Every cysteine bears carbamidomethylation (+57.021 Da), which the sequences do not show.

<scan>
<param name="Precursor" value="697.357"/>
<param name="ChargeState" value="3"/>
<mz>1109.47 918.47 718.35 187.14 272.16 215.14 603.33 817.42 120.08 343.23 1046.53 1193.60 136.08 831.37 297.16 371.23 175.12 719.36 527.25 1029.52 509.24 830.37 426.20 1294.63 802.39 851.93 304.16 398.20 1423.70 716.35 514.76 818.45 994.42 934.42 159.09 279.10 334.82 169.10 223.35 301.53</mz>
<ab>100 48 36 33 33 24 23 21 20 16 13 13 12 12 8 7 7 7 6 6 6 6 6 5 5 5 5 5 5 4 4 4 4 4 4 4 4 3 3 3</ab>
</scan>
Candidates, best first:
1. TLGVPAQETFQTVDLWER, near certain, 99%
Chemical formula: C94H144N24O30
Monoisotopic mass: 2089.0480 Da
Explained intensity: 65%
Backbone bonds with an ion: 13 of 17
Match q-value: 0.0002
Neutral mass: 2089.049 Da
Order not shown by the fragments: T1-L2, P5-Q7, L15-W16
Ion assignments: 120.08 imm(F), 159.09 imm(W), 169.10 int PA, 175.12 y1, 187.14 a2, 215.14 b2, 272.16 b3, 297.16 int PAQ, 304.16 y2, 343.23 a4, 371.23 b4, 426.20 int PAQE, 514.76 y8-H2O++, 527.25 int PAQET, 603.33 y4, 718.35 y5, 817.42 y6, 918.47 y7, 1029.52 y8-NH3, 1046.53 y8, 1193.60 y9, 1294.63 y10, 1423.70 y11

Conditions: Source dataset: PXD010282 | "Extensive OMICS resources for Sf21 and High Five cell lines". The study's record names Spodoptera frugiperda and Trichoplusia ni. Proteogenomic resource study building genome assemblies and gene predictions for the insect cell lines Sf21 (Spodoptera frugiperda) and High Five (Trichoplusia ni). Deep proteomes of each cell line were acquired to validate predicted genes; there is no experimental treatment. The proteins underwent trypsin digestion. The software merged each recognised isotope cluster into one peak at charge 1.